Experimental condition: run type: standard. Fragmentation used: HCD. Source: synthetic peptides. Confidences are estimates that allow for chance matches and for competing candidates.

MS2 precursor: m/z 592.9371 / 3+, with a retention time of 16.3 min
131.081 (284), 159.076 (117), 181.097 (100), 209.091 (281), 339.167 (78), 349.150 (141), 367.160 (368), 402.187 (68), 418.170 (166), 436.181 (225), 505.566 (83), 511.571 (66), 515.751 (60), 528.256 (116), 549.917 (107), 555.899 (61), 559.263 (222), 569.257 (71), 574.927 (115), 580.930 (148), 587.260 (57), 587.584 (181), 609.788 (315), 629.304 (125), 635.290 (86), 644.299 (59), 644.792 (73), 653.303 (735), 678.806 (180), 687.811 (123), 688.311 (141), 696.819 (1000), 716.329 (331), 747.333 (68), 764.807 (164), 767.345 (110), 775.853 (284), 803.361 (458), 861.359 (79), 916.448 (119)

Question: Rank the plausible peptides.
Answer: EPGTSSTSNLSSTSHER
Estimated probability: 99%
Next best: none found

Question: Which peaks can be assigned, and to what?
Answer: [(131.081, "int GT-CO"), (159.076, "int GT"), (209.091, "b2-H2O+"), (367.160, "b4-H2O+"), (402.187, "y7++"), (515.751, "y9++"), (528.256, "y4+"), (559.263, "y10++"), (587.260, "prec-NH3+++"), (609.788, "y11++"), (629.304, "y5+"), (644.299, "y12-H2O++"), (644.792, "y12-NH3++"), (653.303, "y12++"), (687.811, "y13-H2O++"), (688.311, "y13-NH3++"), (696.819, "y13++"), (716.329, "y6+"), (747.333, "y14++"), (767.345, "y15-NH3++"), (775.853, "y15++"), (803.361, "y7+"), (861.359, "b9+"), (916.448, "y8+")]

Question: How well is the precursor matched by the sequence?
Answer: Expected m/z 592.9380; deviation -1.5 ppm.